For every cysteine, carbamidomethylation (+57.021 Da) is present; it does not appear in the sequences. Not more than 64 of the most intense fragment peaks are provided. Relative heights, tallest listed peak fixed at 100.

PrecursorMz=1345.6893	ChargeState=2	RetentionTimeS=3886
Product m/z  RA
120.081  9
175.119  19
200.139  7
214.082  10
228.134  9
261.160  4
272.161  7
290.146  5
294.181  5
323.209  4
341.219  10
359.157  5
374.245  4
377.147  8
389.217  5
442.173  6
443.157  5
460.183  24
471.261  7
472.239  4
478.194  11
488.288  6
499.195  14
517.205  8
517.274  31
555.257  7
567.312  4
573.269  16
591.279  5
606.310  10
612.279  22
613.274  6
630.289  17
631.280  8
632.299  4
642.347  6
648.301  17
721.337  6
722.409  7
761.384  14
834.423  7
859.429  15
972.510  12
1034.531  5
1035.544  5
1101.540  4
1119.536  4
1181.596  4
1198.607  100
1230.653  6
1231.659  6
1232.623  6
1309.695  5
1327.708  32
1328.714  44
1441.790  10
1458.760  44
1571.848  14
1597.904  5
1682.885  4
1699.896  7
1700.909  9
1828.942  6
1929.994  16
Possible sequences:
1. (+42.01)-GNYTLGITEQIIFPEINIDQVDR	good
Mods: acetylation on the N-terminus; Molecular formula: C120H188N30O40; Calculated monoisotopic mass: 2689.3599 Da; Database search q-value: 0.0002; Source protein: Large ribosomal subunit protein uL5 (rplE, A0A0H5B2S4); Protein's organism: Prevotella intermedia; Observed mass: 2689.364 Da; Order taken from the database: G1-N2, I12-F13, P14-E15, N17-I18
What each peak is:
120.081 imm. F
175.119 y1
200.139 IN-CO internal
214.082 b2
228.134 IN internal
261.160 IF internal
272.161 TLG internal
290.146 y2
341.219 INI internal
359.157 TEQ internal
374.245 IIF internal
377.147 b3
389.217 y3
460.183 b4-H2O
472.239 ITEQ internal
478.194 b4
517.274 y4
567.312 PEINI internal
573.269 b5-H2O
591.279 b5
630.289 b6-H2O
631.280 b6-NH3
632.299 y5
648.301 b6
761.384 b7
859.429 y7
972.510 y8
1119.536 b10
1198.607 y10
1232.623 b11
1458.760 y12
1571.848 y13
1682.885 y14-NH3
1699.896 y14
1700.909 y14 13C
1828.942 y15
1929.994 y16

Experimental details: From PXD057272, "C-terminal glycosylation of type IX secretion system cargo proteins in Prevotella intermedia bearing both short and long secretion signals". Sample: Prevotella intermedia ATCC 25611 = DSM 20706. Sample conditions: strain: ATCC 25611; medium: brain-heart infusion and tryptic soy broth with hemin, vitamin K and cysteine; time: 24 h growth. Cleaved with trypsin. MS used: Orbitrap Fusion Lumos.